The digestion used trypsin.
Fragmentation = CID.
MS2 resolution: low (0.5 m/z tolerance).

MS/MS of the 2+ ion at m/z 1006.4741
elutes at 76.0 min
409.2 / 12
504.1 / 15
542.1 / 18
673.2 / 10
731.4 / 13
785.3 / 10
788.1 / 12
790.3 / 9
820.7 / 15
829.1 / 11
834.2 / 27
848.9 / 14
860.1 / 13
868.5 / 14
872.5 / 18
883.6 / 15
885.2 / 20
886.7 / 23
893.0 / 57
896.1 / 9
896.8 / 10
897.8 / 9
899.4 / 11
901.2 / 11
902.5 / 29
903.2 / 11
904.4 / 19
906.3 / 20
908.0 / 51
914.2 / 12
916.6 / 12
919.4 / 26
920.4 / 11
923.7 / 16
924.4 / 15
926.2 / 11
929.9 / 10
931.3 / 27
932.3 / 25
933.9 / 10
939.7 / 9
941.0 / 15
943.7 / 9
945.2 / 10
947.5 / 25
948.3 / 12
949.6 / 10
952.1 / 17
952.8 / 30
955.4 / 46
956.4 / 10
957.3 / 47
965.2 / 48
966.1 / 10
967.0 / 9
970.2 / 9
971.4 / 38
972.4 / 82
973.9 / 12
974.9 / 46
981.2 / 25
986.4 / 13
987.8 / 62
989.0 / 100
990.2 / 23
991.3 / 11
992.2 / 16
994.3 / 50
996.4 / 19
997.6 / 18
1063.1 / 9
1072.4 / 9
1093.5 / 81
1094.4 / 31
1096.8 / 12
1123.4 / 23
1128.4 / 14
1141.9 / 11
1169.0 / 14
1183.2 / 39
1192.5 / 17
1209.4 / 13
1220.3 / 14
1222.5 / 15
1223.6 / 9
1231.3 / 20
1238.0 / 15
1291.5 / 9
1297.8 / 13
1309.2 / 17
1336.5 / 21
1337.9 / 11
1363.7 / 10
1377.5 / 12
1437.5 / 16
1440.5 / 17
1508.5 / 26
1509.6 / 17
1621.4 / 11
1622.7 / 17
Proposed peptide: NLYIATNEPFYNYFDK
Match confidence: 0.99
PTMs: none | Formula: C96H130N20O28 | Cleavages seen: 10 of 15 | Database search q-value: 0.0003 | Stretches of unproven order: Y3-I4, F10-N12, F14-K16
Peak assignments: 409.2 (y(3)) | 504.1 (b(4)) | 790.3 (b(7)) | 893.0 (y(14)^2+) | 902.5 (b(8)-17) | 919.4 (b(8)) | 920.4 (b(8) iso1) | 949.6 (y(15)^2+) | 996.4 (y(7)) | 997.6 (precursor-18^2+) | 1093.5 (y(8)) | 1094.4 (y(8) iso1) | 1222.5 (y(9)) | 1223.6 (y(9) iso1) | 1336.5 (y(10)) | 1437.5 (y(11)) | 1440.5 (b(12)) | 1508.5 (y(12)) | 1509.6 (y(12) iso1)